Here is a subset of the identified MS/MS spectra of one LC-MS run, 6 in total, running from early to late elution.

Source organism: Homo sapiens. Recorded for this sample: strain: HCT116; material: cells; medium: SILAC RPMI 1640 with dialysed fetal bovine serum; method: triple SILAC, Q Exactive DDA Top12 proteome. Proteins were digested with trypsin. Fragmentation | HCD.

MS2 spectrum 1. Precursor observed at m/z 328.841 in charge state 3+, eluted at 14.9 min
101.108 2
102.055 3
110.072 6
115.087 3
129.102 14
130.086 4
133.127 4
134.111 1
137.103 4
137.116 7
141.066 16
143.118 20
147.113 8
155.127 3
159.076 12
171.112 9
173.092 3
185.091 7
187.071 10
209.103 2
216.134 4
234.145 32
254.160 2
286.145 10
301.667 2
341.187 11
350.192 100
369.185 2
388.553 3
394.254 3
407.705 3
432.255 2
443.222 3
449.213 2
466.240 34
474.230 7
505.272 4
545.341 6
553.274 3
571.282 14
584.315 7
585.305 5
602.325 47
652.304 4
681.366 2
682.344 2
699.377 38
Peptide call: VADPPRDSK
Confidence: 0.99
Next best: -
Precursor neutral mass: 983.501 Da; Order not shown by the fragments: R6-D7
Assigned peaks:
350.192,y6^2
602.325,y5
699.377,y6
466.240,int. DPPR
234.145,y2
143.118,a2
129.102,y1-18
159.076,int. AD-28
341.187,y6-18^2
187.071,int. AD
171.112,b2
147.113,y1
584.315,y5-18
130.086,y1-17
216.134,y2-18
505.272,y4
553.274,int. PPRDS
443.222,y8^2
407.705,y7^2
682.344,y6-17
681.366,y6-18
254.160,int. PR
301.667,y5^2
369.185,int. PRD
101.108,imm(K)

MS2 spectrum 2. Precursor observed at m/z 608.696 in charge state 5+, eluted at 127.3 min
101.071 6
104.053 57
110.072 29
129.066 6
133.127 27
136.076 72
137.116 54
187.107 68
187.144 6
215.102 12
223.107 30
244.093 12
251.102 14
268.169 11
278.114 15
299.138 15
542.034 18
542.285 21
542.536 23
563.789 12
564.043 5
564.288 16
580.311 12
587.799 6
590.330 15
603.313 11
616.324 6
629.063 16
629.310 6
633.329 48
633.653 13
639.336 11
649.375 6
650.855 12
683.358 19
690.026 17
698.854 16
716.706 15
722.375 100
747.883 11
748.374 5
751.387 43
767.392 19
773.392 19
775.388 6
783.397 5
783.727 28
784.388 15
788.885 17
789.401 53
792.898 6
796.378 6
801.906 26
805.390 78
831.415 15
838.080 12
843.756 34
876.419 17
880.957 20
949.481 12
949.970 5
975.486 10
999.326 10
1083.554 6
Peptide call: AGMSYYNSPGLHVQHMGTSHGITRPSPR picked at isotope +1
Confidence: 0.90
Next best: -
Precursor neutral mass: 3038.444 Da (M+1 peak); Order not shown by the fragments: A1-G2, M3-Y5, G10-L11, M16-R28
Assigned peaks:
722.375,y20^3
136.076,imm(Y)
104.053,imm(M)
789.401,y22^3
751.387,y21^3
843.756,y23^3
223.107,int. SY-28
110.072,imm(H)
880.957,y16^2
767.392,y14^2
690.026,y19^3
698.854,y13^2
831.415,y15^2
278.114,int. YN
251.102,int. SY
949.481,y17^2
129.066,b2
101.071,a2

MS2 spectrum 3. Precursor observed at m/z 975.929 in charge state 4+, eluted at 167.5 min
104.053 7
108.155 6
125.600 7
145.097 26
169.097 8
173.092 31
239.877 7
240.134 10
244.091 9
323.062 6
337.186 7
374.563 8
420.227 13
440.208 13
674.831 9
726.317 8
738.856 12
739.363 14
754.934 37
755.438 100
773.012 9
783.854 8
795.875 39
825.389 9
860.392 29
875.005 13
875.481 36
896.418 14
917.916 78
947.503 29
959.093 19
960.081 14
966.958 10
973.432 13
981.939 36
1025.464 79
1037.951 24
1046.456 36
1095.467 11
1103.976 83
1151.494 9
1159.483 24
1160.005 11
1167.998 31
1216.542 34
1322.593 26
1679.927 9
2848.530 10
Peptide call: TAMSTPHVAEPAENEQDEQDENGAEASADLRADAMAK picked at isotope +1
Confidence: 0.90
Next best: -
Precursor neutral mass: 3899.687 Da (M+1 peak); Order not shown by the fragments: T1-A2, M3-H7, P11-E13, N14-E15, G23-A24, E25-D29, L30-D33, A34-K37
Assigned peaks:
1103.976,y21^2
1025.464,b10
917.916,y18^2
795.875,y16^2
981.939,y19^2
1046.456,y20^2
875.481,y8
1167.998,y22^2
173.092,b2
860.392,y17^2
1322.593,b13
145.097,a2
1037.951,y20-17^2
1159.483,y22-17^2
959.093,y27^3
896.418,b9
739.363,y15^2+i
973.432,y19-17^2
420.227,y4
738.856,y15^2
1095.467,y21-17^2
674.831,y13^2
825.389,b8
244.091,int. EN
726.317,b7
169.097,int. PA
104.053,imm(M)

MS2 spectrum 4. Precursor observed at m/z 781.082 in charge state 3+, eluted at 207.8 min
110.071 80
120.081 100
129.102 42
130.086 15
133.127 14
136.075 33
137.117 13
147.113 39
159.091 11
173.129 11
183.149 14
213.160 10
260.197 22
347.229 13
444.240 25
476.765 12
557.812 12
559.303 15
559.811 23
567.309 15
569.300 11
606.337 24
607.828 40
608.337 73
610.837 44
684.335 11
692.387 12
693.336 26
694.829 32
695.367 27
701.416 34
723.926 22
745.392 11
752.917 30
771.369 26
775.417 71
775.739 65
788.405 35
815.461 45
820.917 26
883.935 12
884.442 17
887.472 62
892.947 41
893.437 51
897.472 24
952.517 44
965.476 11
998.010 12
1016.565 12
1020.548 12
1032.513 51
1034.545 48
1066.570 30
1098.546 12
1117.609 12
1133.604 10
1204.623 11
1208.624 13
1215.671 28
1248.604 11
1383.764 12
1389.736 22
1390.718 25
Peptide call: RFIQENVFVAANHNGSPLSIK
Confidence: 0.99
Next best: -
Precursor neutral mass: 2340.224 Da; Order not shown by the fragments: R1-N6, G15-S16, P17-L18
Assigned peaks:
120.081,imm(F)
110.071,imm(H)
775.417,precursor-17^3
887.472,b7
1032.513,b19-18^2
1034.545,b8
815.461,y8
952.517,y9
129.102,y1-18
892.947,b16^2
147.113,y1
788.405,b6
701.416,y7
1066.570,y10
695.367,b12^2
820.917,b14^2
771.369,b6-17
444.240,b7^2
260.197,y2
1389.736,b12
884.442,b16-17^2
567.309,b9^2
130.086,y1-17
1208.624,y12
347.229,y3
476.765,y9^2
998.010,b18^2
883.935,b16-18^2
569.300,y11^2
1133.604,b9

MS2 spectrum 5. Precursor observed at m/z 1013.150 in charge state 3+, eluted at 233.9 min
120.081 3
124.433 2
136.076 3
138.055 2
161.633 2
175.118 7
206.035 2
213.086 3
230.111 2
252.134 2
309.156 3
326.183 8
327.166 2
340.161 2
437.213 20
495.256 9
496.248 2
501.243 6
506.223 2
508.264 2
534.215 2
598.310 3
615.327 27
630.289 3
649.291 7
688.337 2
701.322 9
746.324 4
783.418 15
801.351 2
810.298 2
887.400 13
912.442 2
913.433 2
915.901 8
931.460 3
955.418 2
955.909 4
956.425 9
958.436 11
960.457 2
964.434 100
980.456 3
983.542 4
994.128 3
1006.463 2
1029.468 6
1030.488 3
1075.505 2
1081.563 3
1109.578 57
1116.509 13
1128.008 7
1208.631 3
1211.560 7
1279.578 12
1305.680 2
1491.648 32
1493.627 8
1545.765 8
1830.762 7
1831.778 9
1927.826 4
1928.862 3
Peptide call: KMGQAVPAPTGAPPGGQPDYSAAWAEYYR picked at isotope +1
Confidence: 0.90
Next best: -
Precursor neutral mass: 3036.428 Da (M+1 peak); Order not shown by the fragments: K1-V6, P7-A8, P9-A12, P14-Q17, P18-D19
Assigned peaks:
964.434,y17^2
1109.578,b12
1491.648,y12
615.327,b6
437.213,int. PPGGQ
783.418,b8
1116.509,y9
887.400,y6
1279.578,y10
958.436,y7
701.322,y5
495.256,int. PAPTGA
1545.765,b17
915.901,y16^2
175.118,y1
1211.560,y23^2
501.243,y3
1029.468,y8
955.909,y17-17^2
746.324,y12^2
1927.826,y17
136.076,imm(Y)
309.156,int. PPGG
630.289,y4
213.086,int. PD
598.310,b6-17
955.418,y17-18^2
1075.505,b23^2
340.161,int. PGGQ
801.351,y13-18^2
534.215,int. PDYSA
252.134,int. PPG
230.111,int. TGA
327.166,int. APTG

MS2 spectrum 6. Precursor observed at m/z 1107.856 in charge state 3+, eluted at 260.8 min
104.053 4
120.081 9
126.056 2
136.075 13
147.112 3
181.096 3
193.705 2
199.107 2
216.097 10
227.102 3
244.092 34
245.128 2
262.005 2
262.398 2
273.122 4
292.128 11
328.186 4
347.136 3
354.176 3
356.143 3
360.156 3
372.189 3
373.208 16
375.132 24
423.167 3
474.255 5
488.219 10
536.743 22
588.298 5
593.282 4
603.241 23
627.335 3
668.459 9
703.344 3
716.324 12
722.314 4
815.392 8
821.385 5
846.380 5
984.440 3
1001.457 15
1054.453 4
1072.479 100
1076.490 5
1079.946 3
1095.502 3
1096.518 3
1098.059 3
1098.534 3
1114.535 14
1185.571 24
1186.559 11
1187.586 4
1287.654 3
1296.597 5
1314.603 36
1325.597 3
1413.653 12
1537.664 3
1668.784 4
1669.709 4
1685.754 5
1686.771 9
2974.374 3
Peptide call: NEMLDIVDAIYQMVGNTVELPEEENTPEK picked at isotope +1
Confidence: 0.85
Next best: anything else 0.15
Precursor neutral mass: 3320.546 Da (M+1 peak); Order not shown by the fragments: N1-E2, D8-A9, Y11-T17, P21-E22, P27-E28
Assigned peaks:
1072.479,y9
1314.603,y11
244.092,b2
375.132,b3
1185.571,y10
603.241,b5
536.743,y9^2
373.208,y3
1001.457,b9
1114.535,b10
136.075,imm(Y)
716.324,b6
1413.653,y12
292.128,int. YQ
216.097,a2
488.219,b4
815.392,b7
846.380,y7
588.298,y5
1296.597,y11-18
474.255,y4
1054.453,y9-18
104.053,imm(M)
593.282,y10^2
328.186,int. DIV
360.156,int. MLD
347.136,a3
147.112,y1
423.167,int. YQM
1096.518,b10-18
984.440,b9-17
1095.502,y19-17^2
227.102,int. PE
372.189,int. VGNT
356.143,int. PEE
181.096,int. TP-18
199.107,int. TP